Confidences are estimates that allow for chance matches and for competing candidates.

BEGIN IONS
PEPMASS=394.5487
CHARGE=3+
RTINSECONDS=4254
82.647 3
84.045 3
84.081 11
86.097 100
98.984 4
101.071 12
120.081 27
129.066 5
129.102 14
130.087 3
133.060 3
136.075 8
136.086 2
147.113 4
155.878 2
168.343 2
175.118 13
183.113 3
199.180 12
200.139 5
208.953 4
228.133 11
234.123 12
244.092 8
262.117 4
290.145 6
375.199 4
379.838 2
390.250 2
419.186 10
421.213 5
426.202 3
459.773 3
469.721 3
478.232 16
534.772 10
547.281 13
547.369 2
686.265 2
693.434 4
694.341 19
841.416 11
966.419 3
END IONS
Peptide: IINFFKEDR (near certain)
Mods: none
Error: +0.2 ppm
Intensity explained: 75%
Cleavages seen: 8 of 8
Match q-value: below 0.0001
From protein: Bacteriocin-associated integral membrane protein (BATR1942_20270, A0ABM5M486)
Position in protein: 485-493
Organism: Bacillus atrophaeus
Measured neutral mass: 1180.624 Da
Fragment matches: 84.05 [Imm-E-H2O], 84.08 [Imm-K-NH3], 86.10 [Imm-L/I], 120.08 [Imm-F], 175.12 [y1], 199.18 [a2], 200.14 [internal IN-CO], 228.13 [internal IN], 234.12 [internal NF-CO], 262.12 [internal NF], 290.15 [y2], 375.20 [internal INF], 419.19 [y3], 421.21 [y6 2+], 469.72 [y7-NH3 2+], 478.23 [y7 2+], 534.77 [y8 2+], 547.28 [y4], 694.34 [y5], 841.42 [y6]

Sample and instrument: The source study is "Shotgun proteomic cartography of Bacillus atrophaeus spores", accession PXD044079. The biological material was derived from Bacillus atrophaeus ATCC 9372. Digestion was done with trypsin. Acquisition was done on Q Exactive HF.